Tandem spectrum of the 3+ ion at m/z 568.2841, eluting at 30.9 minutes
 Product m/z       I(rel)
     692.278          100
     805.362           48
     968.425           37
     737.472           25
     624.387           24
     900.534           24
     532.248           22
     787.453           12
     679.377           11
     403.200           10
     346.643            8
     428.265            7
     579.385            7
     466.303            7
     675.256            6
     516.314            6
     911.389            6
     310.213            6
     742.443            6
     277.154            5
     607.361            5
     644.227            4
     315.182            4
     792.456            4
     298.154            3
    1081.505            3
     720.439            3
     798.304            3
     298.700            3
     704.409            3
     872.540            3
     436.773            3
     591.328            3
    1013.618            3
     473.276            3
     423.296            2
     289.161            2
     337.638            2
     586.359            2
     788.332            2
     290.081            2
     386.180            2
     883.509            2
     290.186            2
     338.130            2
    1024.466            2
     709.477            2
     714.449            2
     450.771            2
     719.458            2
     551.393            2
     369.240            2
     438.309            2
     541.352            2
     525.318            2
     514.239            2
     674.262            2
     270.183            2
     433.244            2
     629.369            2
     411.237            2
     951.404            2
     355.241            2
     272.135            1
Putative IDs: {"GM[Oxidation]C[Carbamidomethyl]HAAPGIIYLLDR": "high"}
Monoisotopic mass: 1701.8331 Da; Explained intensity: 8%; Bonds covered: 5 of 14; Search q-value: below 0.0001; Observed mass: 1701.830 Da
Peak identities: y5 = 679.377 | y4 = 516.314 | b9 = 911.389 | b6 = 644.227 | y6 = 792.456 | b8 = 798.304 | y8-NH3++ = 473.276 | b10 = 1024.466 | y2-H2O = 272.135
Likely also present: WKLPVIYIC[Carbamidomethyl]ENNR [z=3] - y2 = 289.161 | b2 = 315.182 | b3 = 428.265 | b4 = 525.318 | y4 = 532.248 | b5 = 624.387 | y5 = 692.278 | b6 = 737.472 | y6 = 805.362 | b7 = 900.534 | y7 = 968.425 | b8 = 1013.618 | y8 = 1081.505

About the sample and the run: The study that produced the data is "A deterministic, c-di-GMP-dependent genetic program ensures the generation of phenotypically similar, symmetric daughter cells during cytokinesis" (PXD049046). Sampled organism(s): Myxococcus xanthus. Digestion was done with trypsin. MS/MS on Orbitrap Exploris 480, fragmentation by HCD.